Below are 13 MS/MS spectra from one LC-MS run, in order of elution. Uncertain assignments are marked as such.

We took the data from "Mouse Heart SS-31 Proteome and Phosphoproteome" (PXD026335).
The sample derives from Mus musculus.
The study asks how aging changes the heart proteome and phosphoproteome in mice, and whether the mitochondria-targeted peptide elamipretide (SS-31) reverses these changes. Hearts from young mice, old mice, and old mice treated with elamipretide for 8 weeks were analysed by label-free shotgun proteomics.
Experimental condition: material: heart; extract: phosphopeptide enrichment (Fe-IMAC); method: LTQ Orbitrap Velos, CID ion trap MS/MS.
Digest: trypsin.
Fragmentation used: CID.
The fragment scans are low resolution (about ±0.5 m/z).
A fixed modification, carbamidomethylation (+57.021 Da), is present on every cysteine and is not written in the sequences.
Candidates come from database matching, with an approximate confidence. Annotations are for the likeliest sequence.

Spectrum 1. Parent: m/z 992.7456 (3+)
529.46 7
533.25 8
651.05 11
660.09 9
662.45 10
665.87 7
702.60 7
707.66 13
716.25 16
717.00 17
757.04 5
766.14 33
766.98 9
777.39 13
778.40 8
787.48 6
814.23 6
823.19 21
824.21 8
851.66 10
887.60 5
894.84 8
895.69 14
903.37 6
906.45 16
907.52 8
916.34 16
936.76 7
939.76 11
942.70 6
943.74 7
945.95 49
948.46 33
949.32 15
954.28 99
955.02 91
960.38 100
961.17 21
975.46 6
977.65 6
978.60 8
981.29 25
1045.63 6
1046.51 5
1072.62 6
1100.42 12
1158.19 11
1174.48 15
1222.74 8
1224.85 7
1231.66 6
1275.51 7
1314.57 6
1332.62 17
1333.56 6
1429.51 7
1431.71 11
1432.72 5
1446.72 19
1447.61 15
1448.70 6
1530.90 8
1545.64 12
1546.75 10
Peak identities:
m/z 529.46: b4
m/z 533.25: y4
m/z 660.09: b11^2+
m/z 662.45: y5
m/z 716.25: b12^2+
m/z 757.04: b13-18^2+
m/z 766.14: b13^2+
m/z 777.39: y6
m/z 778.40: y6 M+1
m/z 787.48: b6
m/z 823.19: b14^2+
m/z 851.66: b15^2+
m/z 894.84: b16^2+
m/z 906.45: y7
m/z 907.52: y7 M+1
m/z 916.34: b7
m/z 960.38: parent-98^3+
m/z 1045.63: b8
m/z 1100.42: b19^2+
m/z 1158.19: b20^2+
m/z 1174.48: b9
m/z 1222.74: b21^2+
m/z 1231.66: b10
m/z 1275.51: y10
m/z 1314.57: y11-18
m/z 1332.62: y11
m/z 1333.56: y11 M+1
m/z 1429.51: y12-17
m/z 1431.71: b12
m/z 1432.72: b12 M+1
m/z 1446.72: y12
m/z 1447.61: y12 M+1
m/z 1545.64: y13
m/z 1546.75: y13 M+1
Potential peptides:
- KREDEEEEEGSIVNGSTT(ph)EDEEQTR, toss-up, 45%
- KREDEEEEEGSIVNGST(ph)TEDEEQTR, toss-up, 40%
- KREDEEEEEGSIVNGS(ph)TTEDEEQTR, long shot, 15%
The doubt is over which residue is modified.

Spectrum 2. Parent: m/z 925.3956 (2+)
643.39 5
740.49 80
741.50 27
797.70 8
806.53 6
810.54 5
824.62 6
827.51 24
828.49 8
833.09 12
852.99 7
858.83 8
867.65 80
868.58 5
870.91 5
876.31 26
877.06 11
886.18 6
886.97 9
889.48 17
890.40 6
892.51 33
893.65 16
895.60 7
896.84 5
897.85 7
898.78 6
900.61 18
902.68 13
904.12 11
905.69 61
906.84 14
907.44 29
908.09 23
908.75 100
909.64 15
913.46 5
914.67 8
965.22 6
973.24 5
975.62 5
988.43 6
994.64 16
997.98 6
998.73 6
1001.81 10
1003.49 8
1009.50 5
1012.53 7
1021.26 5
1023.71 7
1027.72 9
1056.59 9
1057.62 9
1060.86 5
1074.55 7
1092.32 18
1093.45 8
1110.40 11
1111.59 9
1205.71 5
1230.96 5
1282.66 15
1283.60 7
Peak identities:
m/z 643.39: y6
m/z 740.49: y7
m/z 741.50: y7 M+1
m/z 810.54: y8-17
m/z 827.51: y8
m/z 828.49: y8 M+1
m/z 833.09: y16^2+
m/z 1012.53: b12-98
m/z 1056.59: y10
m/z 1092.32: b12-18
m/z 1110.40: b12
m/z 1111.59: b12 M+1
m/z 1282.66: y12
m/z 1283.60: y12 M+1
Potential peptides:
- GGAAGSS(ph)PEQTSPPGGAWR, toss-up, 60%
- GGAAGS(ph)SPEQTSPPGGAWR, long shot, 35%
The doubt is over which residue is modified.

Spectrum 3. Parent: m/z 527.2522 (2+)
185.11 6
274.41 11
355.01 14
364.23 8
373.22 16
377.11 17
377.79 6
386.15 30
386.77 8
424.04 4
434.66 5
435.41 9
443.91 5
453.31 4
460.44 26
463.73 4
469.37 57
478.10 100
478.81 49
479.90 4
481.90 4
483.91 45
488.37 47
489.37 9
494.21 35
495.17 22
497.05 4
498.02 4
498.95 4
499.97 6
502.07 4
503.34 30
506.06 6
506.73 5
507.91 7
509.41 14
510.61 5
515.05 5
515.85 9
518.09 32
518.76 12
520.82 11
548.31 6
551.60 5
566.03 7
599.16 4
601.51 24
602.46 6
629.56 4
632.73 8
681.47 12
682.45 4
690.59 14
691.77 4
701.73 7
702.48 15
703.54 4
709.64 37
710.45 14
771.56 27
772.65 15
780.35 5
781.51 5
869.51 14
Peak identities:
m/z 185.11: b2
m/z 274.41: y2
m/z 373.22: y3
m/z 453.31: b4
m/z 478.10: parent-98^2+
m/z 483.91: y8^2+
m/z 488.37: y4
m/z 489.37: y4 M+1
m/z 518.09: parent-18^2+
m/z 548.31: b5-18
m/z 601.51: y5
m/z 602.46: y5 M+1
m/z 681.47: b6
m/z 682.45: b7-98
m/z 702.48: y6
m/z 703.54: y6 M+1
m/z 771.56: y7-98
m/z 772.65: y7-98 M+1
m/z 780.35: b7
m/z 781.51: b8-98
m/z 869.51: y7
Potential peptides:
- SPS(ph)TIDVVR, near certain, 98%

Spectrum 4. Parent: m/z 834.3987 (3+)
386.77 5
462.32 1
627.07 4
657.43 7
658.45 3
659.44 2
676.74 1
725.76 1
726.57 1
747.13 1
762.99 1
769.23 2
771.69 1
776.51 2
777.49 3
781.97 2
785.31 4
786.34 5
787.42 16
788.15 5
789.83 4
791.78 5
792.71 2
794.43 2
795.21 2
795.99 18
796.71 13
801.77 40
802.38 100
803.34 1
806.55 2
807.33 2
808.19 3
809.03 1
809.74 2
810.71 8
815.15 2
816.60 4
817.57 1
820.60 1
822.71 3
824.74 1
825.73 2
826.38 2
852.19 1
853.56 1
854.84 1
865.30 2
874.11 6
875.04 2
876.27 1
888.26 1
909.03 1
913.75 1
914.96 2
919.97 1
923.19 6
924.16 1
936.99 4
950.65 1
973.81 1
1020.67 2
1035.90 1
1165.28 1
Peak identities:
m/z 386.77: y7^2+
m/z 781.97: b15^2+
m/z 801.77: parent-98^3+
m/z 874.11: y17-98^2+
m/z 923.19: y17^2+
Potential peptides:
- RAGEQDPVPTPAELTS(ph)PGRASER, very likely, 85%

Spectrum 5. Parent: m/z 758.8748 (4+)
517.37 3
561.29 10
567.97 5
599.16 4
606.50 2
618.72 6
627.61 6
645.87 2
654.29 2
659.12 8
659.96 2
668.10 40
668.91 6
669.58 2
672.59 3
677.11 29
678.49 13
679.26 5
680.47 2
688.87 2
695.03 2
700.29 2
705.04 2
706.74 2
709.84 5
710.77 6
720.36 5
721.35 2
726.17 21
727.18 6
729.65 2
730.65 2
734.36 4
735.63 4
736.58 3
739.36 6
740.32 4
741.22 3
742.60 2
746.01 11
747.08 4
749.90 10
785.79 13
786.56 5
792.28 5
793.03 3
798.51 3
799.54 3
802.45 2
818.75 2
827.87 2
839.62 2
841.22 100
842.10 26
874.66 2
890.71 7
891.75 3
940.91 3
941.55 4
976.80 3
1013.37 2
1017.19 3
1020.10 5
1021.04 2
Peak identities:
m/z 517.37: b5
m/z 561.29: y15^3+
m/z 668.10: b14-18^2+
m/z 677.11: b14^2+
m/z 678.49: y6
m/z 746.01: y21^3+
m/z 785.79: b23^3+
m/z 798.51: b8
m/z 841.22: y15^2+
Potential peptides:
- RSDSAPPSPVSATVPEEEPPAPRS(ph)PVPAK, very likely, 90%

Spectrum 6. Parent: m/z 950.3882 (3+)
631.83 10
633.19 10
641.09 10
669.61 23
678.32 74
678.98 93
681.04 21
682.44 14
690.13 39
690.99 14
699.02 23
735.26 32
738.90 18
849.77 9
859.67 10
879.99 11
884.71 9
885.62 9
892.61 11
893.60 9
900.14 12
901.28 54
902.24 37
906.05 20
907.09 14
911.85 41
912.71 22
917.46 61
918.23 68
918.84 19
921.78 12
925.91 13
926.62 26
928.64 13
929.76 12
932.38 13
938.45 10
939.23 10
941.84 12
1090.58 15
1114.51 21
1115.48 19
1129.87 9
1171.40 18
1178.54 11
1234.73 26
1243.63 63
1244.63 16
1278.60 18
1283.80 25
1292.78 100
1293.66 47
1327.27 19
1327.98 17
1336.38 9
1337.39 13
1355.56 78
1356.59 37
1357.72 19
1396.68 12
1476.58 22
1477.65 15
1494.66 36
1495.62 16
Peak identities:
m/z 641.09: b11^2+
m/z 678.32: y13^2+
m/z 699.02: b13-98^2+
m/z 735.26: y14^2+ or b6-18
m/z 1114.51: y10
m/z 1129.87: b22-98^2+
m/z 1171.40: y11
m/z 1178.54: b22^2+
m/z 1292.78: b24^2+
m/z 1327.27: b25-18^2+
m/z 1336.38: b25^2+
m/z 1355.56: y13
m/z 1356.59: y13 M+1
m/z 1396.68: b13-98
m/z 1494.66: b13
m/z 1495.62: b13 M+1
Potential peptides:
- SRTLS(ph)QSSES(ph)GTLPSGPPGHTMEVSC, long shot, 10%
- SRTLS(ph)QSS(ph)ESGTLPSGPPGHTMEVSC, long shot, 10%
- SRTLSQSS(ph)ES(ph)GTLPSGPPGHTMEVSC, long shot, 10%
- SRTLSQS(ph)SES(ph)GTLPSGPPGHTMEVSC, long shot, 10%
The doubt is over which residue is modified.

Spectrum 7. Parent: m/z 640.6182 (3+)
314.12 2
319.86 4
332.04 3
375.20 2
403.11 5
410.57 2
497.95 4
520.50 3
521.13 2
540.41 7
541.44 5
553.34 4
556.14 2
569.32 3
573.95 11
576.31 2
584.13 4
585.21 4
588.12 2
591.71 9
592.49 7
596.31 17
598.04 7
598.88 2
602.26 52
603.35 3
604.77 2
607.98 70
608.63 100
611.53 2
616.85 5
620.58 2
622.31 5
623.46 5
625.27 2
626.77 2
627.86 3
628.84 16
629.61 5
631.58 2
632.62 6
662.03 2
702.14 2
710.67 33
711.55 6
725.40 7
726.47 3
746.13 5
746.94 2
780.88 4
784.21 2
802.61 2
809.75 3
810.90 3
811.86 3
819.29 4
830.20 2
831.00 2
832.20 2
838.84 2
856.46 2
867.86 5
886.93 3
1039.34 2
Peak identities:
m/z 540.41: y5-98
m/z 607.98: parent-98^3+
Potential peptides:
- NWT(ph)EDIEGGISS(ph)PVKK, likely, 75%
- NWTEDIEGGIS(ph)S(ph)PVKK, long shot, 5%
- NWT(ph)EDIEGGIS(ph)SPVKK, long shot, 5%
The doubt is over which residue is modified.

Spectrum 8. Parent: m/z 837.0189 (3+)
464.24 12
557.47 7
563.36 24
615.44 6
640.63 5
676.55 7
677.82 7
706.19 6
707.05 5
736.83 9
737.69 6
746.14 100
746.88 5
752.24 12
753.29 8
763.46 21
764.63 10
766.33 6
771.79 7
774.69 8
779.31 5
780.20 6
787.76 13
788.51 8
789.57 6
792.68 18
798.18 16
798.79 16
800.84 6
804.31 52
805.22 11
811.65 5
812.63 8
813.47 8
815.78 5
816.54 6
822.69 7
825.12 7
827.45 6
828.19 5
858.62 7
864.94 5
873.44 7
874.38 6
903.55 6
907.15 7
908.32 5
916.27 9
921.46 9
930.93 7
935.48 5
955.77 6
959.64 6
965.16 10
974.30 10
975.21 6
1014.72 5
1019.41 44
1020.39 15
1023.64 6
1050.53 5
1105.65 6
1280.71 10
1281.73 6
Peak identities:
m/z 464.24: y4
m/z 563.36: y5
m/z 615.44: b11^2+
m/z 676.55: y6
m/z 746.14: y14^2+
m/z 763.46: y7
m/z 764.63: y7 M+1
m/z 787.76: b14^2+
m/z 804.31: parent-98^3+
m/z 816.54: y8-18
m/z 825.12: b16-98^2+
m/z 921.46: b9-98
m/z 935.48: y9
m/z 965.16: b18-18^2+
m/z 974.30: b18^2+ or b19-98^2+
m/z 1019.41: b9
m/z 1020.39: b9 M+1
m/z 1023.64: b19^2+
m/z 1050.53: y10
m/z 1280.71: y12
m/z 1281.73: y12 M+1
Potential peptides:
- AS(ph)SSRSS(ph)PVPIDDDTASIVSSDR, long shot, 20%
- ASS(ph)SRSS(ph)PVPIDDDTASIVSSDR, long shot, 15%
- ASSS(ph)RSS(ph)PVPIDDDTASIVSSDR, long shot, 15%
- AS(ph)S(ph)SRSSPVPIDDDTASIVSSDR, long shot, 10%
The doubt is over which residue is modified.

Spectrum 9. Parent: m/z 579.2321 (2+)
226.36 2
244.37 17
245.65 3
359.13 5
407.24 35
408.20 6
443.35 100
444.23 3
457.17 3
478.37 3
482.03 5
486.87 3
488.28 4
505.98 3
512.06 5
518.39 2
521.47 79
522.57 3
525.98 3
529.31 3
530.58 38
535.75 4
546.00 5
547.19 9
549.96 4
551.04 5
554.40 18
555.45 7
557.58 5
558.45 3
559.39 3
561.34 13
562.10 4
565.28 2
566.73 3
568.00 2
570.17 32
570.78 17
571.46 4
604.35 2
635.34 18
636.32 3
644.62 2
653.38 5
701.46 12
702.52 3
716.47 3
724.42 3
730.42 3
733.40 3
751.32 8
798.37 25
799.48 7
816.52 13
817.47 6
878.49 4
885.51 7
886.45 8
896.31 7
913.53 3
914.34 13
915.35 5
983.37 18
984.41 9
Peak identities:
m/z 244.37: y2
m/z 359.13: b4-98
m/z 407.24: y3
m/z 408.20: y3 M+1
m/z 443.35: y7-98^2+
m/z 457.17: b4
m/z 530.58: parent-98^2+
m/z 535.75: y8^2+
m/z 554.40: y4
m/z 555.45: y4 M+1
m/z 570.17: parent-18^2+
m/z 604.35: b5
m/z 653.38: b6-98
m/z 701.46: y5
m/z 702.52: y5 M+1
m/z 733.40: b6-18
m/z 751.32: b6
m/z 798.37: y6-18
m/z 816.52: y6
m/z 817.47: y6 M+1
m/z 885.51: y7-98
m/z 896.31: b7-18
m/z 913.53: b8-98
m/z 914.34: b7
m/z 915.35: b7 M+1
m/z 983.37: y7
m/z 984.41: y7 M+1
Potential peptides:
- SSS(ph)DFFYPK, very likely, 95%

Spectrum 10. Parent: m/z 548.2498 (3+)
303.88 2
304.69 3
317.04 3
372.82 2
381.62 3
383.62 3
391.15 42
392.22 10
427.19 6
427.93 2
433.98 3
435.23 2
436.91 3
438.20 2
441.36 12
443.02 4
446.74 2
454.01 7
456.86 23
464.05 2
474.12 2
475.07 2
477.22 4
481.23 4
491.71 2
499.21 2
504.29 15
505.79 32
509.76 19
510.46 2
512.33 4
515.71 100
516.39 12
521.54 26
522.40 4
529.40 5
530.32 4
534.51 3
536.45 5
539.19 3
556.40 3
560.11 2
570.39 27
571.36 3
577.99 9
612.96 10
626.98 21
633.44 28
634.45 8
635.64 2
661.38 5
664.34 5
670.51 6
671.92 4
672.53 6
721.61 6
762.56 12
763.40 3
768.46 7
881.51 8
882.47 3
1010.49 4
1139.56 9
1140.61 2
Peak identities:
m/z 391.15: y3
m/z 392.22: y3 M+1
m/z 441.36: b7^2+
m/z 456.86: b8-98^2+
m/z 504.29: y4
m/z 505.79: b8^2+
m/z 515.71: parent-98^3+
m/z 521.54: b9-98^2+
m/z 570.39: b9^2+
m/z 577.99: b10-98^2+
m/z 626.98: b10^2+
m/z 633.44: y5
m/z 634.45: y5 M+1
m/z 671.92: y11-98^2+
m/z 762.56: y6
m/z 763.40: y6 M+1
m/z 768.46: b6
m/z 881.51: b7
m/z 882.47: b7 M+1
m/z 1010.49: b8
m/z 1139.56: b9
m/z 1140.61: b9 M+1
Potential peptides:
- SDLS(ph)RELEEISER, very likely, 90%
- S(ph)DLSRELEEISER, long shot, 10%
The doubt is over which residue is modified.

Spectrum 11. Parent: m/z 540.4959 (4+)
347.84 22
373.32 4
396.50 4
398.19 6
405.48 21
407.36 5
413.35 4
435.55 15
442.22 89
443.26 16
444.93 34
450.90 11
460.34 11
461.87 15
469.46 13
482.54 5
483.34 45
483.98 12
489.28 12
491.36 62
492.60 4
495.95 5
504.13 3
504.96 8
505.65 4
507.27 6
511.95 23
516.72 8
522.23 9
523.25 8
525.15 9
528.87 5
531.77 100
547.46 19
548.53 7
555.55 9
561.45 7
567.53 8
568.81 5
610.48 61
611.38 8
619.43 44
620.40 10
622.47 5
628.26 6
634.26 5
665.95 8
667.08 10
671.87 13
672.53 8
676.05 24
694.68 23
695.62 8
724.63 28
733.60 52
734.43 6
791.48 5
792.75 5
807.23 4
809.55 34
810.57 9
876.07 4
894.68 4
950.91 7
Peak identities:
m/z 347.84: y6^2+
m/z 373.32: y3
m/z 398.19: b7-98^2+
m/z 405.48: y7^2+
m/z 442.22: b4-98
m/z 443.26: b4-98 M+1
m/z 460.34: y4
m/z 461.87: y8^2+
m/z 491.36: b9-98^2+
m/z 504.96: b8^2+
m/z 522.23: b4-18
m/z 547.46: y5
m/z 548.53: y5 M+1
m/z 568.81: b10^2+
m/z 610.48: b11-18^2+
m/z 619.43: b11^2+
m/z 667.08: b12-18^2+
m/z 671.87: b18^3+
m/z 676.05: b12^2+
m/z 694.68: y6
m/z 695.62: y6 M+1
m/z 733.60: b13^2+
m/z 791.48: y7-18
m/z 809.55: y7
Potential peptides:
- RTS(ph)DSHEDAGTLDFSSLLK, toss-up, 45%
- RTSDS(ph)HEDAGTLDFSSLLK, long shot, 30%
- RT(ph)SDSHEDAGTLDFSSLLK, long shot, 20%
The doubt is over which residue is modified.

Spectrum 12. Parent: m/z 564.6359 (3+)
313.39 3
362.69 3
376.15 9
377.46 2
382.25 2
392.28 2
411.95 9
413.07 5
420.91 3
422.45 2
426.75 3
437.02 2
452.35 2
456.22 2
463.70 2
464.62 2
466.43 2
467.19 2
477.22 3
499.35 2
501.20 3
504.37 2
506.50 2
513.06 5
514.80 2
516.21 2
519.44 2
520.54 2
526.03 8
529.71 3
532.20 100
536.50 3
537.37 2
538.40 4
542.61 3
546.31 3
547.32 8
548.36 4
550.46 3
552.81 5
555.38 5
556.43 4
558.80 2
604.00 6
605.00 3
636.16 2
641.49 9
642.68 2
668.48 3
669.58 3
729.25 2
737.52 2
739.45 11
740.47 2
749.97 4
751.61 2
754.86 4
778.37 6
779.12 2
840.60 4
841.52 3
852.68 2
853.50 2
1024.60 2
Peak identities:
m/z 376.15: b7-18^2+
m/z 411.95: b8-18^2+
m/z 420.91: b8^2+
m/z 532.20: parent-98^3+
m/z 547.32: b11-98^2+
m/z 555.38: b5
m/z 604.00: b12-98^2+
m/z 641.49: y6-98
m/z 642.68: y6-98 M+1
m/z 668.48: b6
m/z 739.45: y6
m/z 740.47: y6 M+1
m/z 840.60: b8
m/z 852.68: y7
m/z 1024.60: y9
Potential peptides:
- HGCTVLTALGT(ph)ILKK, near certain, 99%

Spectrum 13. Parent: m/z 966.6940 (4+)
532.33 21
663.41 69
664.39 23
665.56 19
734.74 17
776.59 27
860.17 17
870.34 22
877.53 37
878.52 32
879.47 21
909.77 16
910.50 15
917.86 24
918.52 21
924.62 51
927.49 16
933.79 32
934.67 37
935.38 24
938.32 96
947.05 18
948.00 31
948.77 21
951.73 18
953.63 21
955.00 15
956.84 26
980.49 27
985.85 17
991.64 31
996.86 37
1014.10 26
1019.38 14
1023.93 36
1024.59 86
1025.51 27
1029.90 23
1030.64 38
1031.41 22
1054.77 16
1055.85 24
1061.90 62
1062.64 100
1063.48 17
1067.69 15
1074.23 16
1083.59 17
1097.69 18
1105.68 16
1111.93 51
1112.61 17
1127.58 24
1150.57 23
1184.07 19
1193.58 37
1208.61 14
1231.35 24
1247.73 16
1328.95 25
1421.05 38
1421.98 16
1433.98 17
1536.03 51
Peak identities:
m/z 532.33: y4
m/z 663.41: y5
m/z 664.39: y5 M+1
m/z 776.59: y6
m/z 877.53: y7
m/z 933.79: b16^2+
m/z 980.49: b9
m/z 996.86: b25^3+
m/z 1024.59: y8
m/z 1025.51: y8 M+1
m/z 1054.77: b18^2+
m/z 1111.93: b28^3+
m/z 1127.58: b10
m/z 1247.73: b21-18^2+
m/z 1421.05: b24^2+
Potential peptides:
- RIEGGSS(ph)NVFSM(ox)FEQTQIQEFKEAFTIMDQNR, toss-up, 40%
- RIEGGS(ph)SNVFSM(ox)FEQTQIQEFKEAFTIMDQNR, long shot, 35%
- RIEGGSSNVFS(ph)M(ox)FEQTQIQEFKEAFTIMDQNR, long shot, 5%
The doubt is over which residue is modified.